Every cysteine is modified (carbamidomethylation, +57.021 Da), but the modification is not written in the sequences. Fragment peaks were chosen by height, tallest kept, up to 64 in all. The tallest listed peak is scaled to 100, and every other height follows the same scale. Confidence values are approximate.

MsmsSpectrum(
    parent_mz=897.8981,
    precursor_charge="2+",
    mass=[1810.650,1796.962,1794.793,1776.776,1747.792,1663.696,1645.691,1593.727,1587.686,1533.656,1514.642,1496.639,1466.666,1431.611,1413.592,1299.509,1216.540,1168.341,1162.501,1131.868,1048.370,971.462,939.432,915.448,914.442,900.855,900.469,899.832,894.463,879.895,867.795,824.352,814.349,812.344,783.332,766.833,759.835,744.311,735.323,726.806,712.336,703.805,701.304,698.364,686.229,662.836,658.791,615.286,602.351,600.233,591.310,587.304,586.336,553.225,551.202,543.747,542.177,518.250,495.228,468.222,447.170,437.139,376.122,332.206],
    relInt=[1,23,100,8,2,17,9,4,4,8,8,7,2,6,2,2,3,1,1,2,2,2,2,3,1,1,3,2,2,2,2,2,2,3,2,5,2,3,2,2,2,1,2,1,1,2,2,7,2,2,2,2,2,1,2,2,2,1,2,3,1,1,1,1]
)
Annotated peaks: 468.222: b4; 543.747: b10^2; 615.286: b5; 766.833: b14^2; 914.442: b8; 971.462: b9; 1162.501: y11-H2O; 1413.592: b13-H2O; 1431.611: b13; 1514.642: b14-H2O; 1645.691: b15-H2O; 1663.696: b15; 1794.793: precursor
Proposed peptide: SKDHFGLEGDEESTML, 99%
Calculated monoisotopic mass: 1793.7778 Da; Backbone bonds with an ion: 8 of 15; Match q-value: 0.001; Species: Homo sapiens; Measured neutral mass: 1793.782 Da; Cleavage: one end was not made by the enzyme

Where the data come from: organism=Homo sapiens. Proteins were proteolysed with trypsin. Note that the instrument was timsTOF Pro. Processing: isotope clusters collapsed and converted to charge 1; other peaks left as measured.